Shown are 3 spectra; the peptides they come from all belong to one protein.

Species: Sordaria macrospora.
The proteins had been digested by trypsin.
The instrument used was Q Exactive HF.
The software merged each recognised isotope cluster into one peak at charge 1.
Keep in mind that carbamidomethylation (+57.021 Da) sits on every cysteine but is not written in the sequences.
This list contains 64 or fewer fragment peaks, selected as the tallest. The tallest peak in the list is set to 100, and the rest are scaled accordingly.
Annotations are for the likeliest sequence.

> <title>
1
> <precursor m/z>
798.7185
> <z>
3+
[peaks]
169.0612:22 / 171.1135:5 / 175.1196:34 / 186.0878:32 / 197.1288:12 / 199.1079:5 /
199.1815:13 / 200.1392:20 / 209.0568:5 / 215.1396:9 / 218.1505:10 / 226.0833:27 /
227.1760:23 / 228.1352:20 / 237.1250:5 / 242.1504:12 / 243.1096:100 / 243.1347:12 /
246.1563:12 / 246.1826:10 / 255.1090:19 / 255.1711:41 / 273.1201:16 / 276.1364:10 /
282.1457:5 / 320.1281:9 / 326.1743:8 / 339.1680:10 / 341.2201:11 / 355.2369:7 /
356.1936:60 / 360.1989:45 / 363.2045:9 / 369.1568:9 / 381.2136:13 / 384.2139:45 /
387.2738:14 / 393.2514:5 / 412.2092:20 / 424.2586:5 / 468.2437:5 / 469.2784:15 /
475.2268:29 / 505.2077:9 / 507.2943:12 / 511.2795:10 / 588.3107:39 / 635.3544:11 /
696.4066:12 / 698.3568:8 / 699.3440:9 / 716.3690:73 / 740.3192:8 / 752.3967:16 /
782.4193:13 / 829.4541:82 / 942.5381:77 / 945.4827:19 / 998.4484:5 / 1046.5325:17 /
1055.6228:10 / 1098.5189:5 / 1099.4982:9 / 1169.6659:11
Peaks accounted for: 169.0612 = b2-NH3+ | 186.0878 = b2+ | 197.1288 = y3++ | 246.1826 = y2+ | 255.1090 = b3-H2O+ | 273.1201 = b3+ | 393.2514 = y3+ | 505.2077 = b5+ | 507.2943 = y4+ | 635.3544 = y5+ | 782.4193 = y6+ | 945.4827 = y7+ | 1046.5325 = y8+
Rank 1: GQSMTPPSVSTFQTYFQNFVK (high, 99%)

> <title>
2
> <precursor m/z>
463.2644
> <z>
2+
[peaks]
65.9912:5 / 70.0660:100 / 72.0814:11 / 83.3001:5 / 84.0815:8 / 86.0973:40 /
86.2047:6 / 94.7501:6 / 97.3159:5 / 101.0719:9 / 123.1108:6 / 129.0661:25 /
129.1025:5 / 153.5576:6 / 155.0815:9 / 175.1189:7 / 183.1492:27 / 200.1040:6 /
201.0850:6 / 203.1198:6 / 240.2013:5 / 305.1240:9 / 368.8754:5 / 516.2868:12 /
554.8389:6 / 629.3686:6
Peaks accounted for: 70.0660 = Imm-P | 72.0814 = Imm-V | 86.0973 = Imm-L/I | 101.0719 = a2+ | 129.0661 = b2+ | 175.1189 = y1+ | 200.1040 = b3+ | 516.2868 = y4+ | 629.3686 = y5+
Rank 1: AGAPLQNVR (high, 99%)

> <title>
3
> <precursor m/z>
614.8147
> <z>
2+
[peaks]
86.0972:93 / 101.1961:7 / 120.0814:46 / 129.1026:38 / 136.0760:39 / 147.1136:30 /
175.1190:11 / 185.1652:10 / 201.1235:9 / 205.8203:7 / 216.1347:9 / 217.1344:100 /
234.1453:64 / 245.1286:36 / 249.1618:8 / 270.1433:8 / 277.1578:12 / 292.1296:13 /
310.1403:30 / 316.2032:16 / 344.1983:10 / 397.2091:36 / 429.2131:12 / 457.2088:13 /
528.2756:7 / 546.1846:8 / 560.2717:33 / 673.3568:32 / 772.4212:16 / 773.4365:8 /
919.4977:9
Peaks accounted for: 86.0972 = Imm-L/I | 120.0814 = Imm-F | 129.1026 = y1-H2O+ | 136.0760 = Imm-Y | 147.1136 = y1+ | 216.1347 = y2-H2O+ | 217.1344 = internal-PF-CO | 234.1453 = y2+ | 245.1286 = internal-PF | 249.1618 = internal-IY-CO | 277.1578 = internal-IY | 292.1296 = b3-H2O+ | 310.1403 = b3+ | 344.1983 = internal-PFV | 397.2091 = y3+ | 429.2131 = a4+ | 457.2088 = b4+ | 560.2717 = y4+ | 673.3568 = y5+ | 772.4212 = y6+ | 919.4977 = y7+
Rank 1: [Gln->pyro-Glu]-QTPFVIYYSK (high, 99%)

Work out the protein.
Uncharacterized protein (SMACR_01327, A0A8S8ZUZ6).

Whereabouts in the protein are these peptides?
QTPFVIYYSK (237-246), GQSMTPPSVSTFQTYFQNFVK (258-278), AGAPLQNVR (289-297).

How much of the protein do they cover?
A total of 40 of 341 residues (12%).